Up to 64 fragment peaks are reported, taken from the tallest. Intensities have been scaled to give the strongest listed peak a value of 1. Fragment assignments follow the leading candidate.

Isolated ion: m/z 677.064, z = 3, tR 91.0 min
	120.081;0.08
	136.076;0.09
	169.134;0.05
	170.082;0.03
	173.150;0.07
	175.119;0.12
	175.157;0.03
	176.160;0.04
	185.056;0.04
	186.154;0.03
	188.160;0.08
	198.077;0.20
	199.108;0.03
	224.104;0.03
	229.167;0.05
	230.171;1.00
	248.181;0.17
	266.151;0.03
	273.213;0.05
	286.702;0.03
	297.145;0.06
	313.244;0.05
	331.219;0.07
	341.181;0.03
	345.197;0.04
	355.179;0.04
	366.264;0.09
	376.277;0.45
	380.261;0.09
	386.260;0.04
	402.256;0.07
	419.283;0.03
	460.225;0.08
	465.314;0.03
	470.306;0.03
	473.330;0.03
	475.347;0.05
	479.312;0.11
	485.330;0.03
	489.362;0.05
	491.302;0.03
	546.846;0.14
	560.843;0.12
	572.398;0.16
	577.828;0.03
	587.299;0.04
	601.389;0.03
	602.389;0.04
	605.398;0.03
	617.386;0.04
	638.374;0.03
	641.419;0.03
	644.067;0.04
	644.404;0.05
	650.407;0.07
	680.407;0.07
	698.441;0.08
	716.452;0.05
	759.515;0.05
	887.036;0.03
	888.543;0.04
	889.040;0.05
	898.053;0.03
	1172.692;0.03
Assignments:
376.277,y1 +K(+229.16)
475.347,y2 +V
572.398,y3 +P
286.702,y3++
331.219,b1 +(+229.16)-T
402.256,b2 +A
759.515,b3 +K(+229.16)
380.261,b3++
479.312,b5++ +PT
560.843,b6++ +Y
617.386,b7++ +L
641.419,y4-H3PO4
698.441,y5-H3PO4
1172.692,y9-H3PO4
470.306,b5-H2O++
680.407,b9-H3PO4++
644.404,precursor-H3PO4+++
136.076,Y immonium
230.171,tag ion
Ranking:
1. (+229.16)-TAK(+229.16)PTYLGS(+79.97)PVK(+229.16) (confidence 99%)
PTMs: a TMT 6/10/11-plex tag on the N-terminus, a TMT 6/10/11-plex tag on K3, phosphorylation on S9 and a TMT 6/10/11-plex tag on K12; Chemical formula: C82[13C]12H157N17[15N]3O26P; Monoisotopic mass: 2028.1629 Da; Taxon: Mus musculus; Precursor neutral mass: 2028.170 Da; Residues whose order the peaks leave open: P4-T5, G8-S9

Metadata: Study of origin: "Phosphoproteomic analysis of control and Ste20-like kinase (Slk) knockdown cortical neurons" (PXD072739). This one is from Mus musculus. Conditions of this sample: material: cultured cortical neurons; time: 14-15 days in vitro; medium: Basal Medium Eagle with B-27, FBS, glucose, L-glutamine; extract: phosphopeptide enrichment; mixed conditions: control vector (channels 126-128C) and Slk knockdown shRNA (channels 129N-131). enzyme=trypsin. How were the spectra acquired? On Q Exactive, using HCD.